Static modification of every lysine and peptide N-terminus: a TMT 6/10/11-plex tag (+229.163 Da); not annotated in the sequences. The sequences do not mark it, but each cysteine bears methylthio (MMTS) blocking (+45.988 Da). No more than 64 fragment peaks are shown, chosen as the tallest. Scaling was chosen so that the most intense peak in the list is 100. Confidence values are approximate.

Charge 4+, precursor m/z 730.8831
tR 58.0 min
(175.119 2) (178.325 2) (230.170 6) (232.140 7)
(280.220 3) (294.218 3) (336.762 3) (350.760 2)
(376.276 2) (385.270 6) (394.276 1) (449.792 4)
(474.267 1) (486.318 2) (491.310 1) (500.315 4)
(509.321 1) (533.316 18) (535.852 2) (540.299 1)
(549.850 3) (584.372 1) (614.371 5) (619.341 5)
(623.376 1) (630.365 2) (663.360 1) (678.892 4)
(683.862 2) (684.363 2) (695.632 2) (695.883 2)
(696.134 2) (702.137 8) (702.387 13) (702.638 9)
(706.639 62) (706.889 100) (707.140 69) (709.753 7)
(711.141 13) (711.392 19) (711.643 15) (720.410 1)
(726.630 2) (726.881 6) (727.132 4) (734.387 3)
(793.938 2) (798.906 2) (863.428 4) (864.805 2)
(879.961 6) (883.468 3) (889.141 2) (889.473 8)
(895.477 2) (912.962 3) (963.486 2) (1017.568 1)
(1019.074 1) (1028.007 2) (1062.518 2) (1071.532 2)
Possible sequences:
1. KLS(ph)ETVEETEGNSFKLEGR - high
Elemental formula: C115[13C]12H210N28[15N]3O44P; Theoretical neutral mass: 2919.5199 Da; Precursor error: -5.7 ppm; Protein: Titin (Ttn, A2ASS6); Species: Mus musculus; Measured neutral mass: 2919.503 Da; Stretches of unproven order: S3-E7, E8-N12, S13-K15, L16-E17
Fragment ions: 175.119 y1+, 230.170 whole tag, 232.140 y2+, 294.218 b1++, 350.760 b2++, 385.270 b3-H3PO4++, 449.792 b4-H3PO4++, 474.267 y4+, 500.315 b5-H3PO4++, 533.316 y7++, 540.299 b5-H2O++, 549.850 b6-H3PO4++, 614.371 b7-H3PO4++, 663.360 b7++, 678.892 b8-H3PO4++, 726.630 parent-NH3++++, 726.881 parent-NH3++++ isotope, 727.132 parent-NH3++++ 2nd isotope, 793.938 b10-H3PO4++

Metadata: Sample organism: Mus musculus. Sample conditions: strain: C57BL/6J; material: quadriceps muscle; extract: TiO2 phosphopeptide enrichment (acetyl-lysine flow-through); sex: male; mixed groups: young, aged, aged + Corylin, pooled reference. Digestion: trypsin. Analysis was carried out on Orbitrap Fusion Lumos.